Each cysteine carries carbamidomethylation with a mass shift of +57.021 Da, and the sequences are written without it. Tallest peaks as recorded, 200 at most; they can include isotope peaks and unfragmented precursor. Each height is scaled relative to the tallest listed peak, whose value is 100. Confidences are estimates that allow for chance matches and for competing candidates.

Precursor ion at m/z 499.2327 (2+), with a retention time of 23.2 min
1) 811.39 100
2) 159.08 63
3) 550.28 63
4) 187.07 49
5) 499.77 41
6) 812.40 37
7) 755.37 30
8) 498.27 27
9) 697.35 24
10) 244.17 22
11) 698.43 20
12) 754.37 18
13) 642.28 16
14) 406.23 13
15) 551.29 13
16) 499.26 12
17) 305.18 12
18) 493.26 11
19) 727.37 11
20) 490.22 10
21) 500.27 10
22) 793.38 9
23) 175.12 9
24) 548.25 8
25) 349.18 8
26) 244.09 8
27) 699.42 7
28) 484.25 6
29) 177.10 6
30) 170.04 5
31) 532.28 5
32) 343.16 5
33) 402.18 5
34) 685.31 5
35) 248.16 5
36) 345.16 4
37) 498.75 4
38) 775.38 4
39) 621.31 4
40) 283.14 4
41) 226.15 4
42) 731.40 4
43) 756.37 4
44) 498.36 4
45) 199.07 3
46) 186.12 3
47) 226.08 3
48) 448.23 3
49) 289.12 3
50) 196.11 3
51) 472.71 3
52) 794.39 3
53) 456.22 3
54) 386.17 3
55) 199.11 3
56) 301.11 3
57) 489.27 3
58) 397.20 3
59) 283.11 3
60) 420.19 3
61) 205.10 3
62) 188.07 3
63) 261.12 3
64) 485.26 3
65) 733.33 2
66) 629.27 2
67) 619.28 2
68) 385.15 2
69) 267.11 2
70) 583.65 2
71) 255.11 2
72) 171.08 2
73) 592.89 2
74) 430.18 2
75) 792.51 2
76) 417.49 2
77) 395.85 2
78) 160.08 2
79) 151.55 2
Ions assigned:
- y2 +TK, 248.16
- y3 +G, 305.18
- y4 +T, 406.23
- y5 +S, 493.26
- y6 +G, 550.28
- y7 +F, 697.35
- y7²⁺, 349.18
- y8 +G, 754.37
- y9 +G, 811.39
- b2 +GE, 187.07
- b3 +G, 244.09
- b4 +G, 301.11
- y6-H2O, 532.28
- y9-H2O, 793.38
- y9-H2O²⁺, 397.20
- b3-H2O, 226.08
- b4-H2O, 283.11
- b5-H2O, 430.18
- a2, 159.08
- prec-H2O²⁺, 490.22
- int. GF-CO, 177.10
- int. GF, 205.10
- a2 isotope, 160.08
- b2 isotope, 188.07
- y6 isotope, 551.29
- y9-H2O isotope, 794.39
- y9 isotope, 812.40
Best candidate: GEGGFGSTGTK - firm, 99%
Molecular formula: C41H64N12O17
Monoisotopic mass: 996.4512 Da
Intensity explained: 58%
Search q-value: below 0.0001
From protein: Deoxyuridine 5'-triphosphate nucleotidohydrolase (dut, O66592)
Protein's organism: Aquifex aeolicus
Neutral mass: 996.451 Da

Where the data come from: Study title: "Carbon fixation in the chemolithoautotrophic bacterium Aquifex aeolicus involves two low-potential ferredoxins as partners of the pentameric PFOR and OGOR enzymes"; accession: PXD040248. The sample under study is from Aquifex aeolicus. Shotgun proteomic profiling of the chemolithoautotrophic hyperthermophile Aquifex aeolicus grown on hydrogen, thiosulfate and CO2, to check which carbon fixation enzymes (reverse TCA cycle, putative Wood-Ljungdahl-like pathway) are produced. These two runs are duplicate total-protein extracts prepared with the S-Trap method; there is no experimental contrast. Experimental condition: strain: VF5; material: cells; medium: SME mineral medium with thiosulfate under H2/CO2; time: late exponential phase; extract: total protein extract (5% SDS), S-Trap digestion. Digestion: trypsin. Instrument: Q Exactive (fragmentation by HCD).